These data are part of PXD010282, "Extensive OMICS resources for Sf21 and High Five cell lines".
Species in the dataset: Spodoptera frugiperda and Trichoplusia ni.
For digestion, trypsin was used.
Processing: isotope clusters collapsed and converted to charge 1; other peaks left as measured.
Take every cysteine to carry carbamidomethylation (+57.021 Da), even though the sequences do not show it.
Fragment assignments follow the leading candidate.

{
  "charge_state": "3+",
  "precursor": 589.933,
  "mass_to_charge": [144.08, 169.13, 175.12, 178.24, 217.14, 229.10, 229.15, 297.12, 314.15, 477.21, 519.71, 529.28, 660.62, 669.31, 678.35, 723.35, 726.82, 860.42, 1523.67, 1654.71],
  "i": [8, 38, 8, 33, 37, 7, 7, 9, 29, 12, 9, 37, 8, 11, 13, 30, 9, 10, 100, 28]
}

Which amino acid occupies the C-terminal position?
Arginine (R).

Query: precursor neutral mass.
Evaluating 3 × (m/z − 1.00728) gives 1766.777 Da.

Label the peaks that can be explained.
[(175.12, "y(1)"), (217.14, "a(2)"), (529.28, "y(4)"), (669.31, "y(11)²⁺"), (723.35, "y(6)"), (726.82, "y(12)²⁺"), (860.42, "y(7)"), (1523.67, "y(13)"), (1654.71, "y(14)")]

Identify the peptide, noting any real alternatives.
1) IMADNESFHGHPQER | 0.99

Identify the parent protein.
Origin recognition complex subunit 4 (LOC113504114, A0A7E5WMR3, Trichoplusia ni), residues 25 to 39.

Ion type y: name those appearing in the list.
y1, y4, y6, y7, y11, y12, y13 and y14.

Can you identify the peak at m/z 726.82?
m/z: 726.82 | Ion: y(12)²⁺ | Description: the last 12 residues (DNESFHGHPQER), charge 2+

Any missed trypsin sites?
Zero.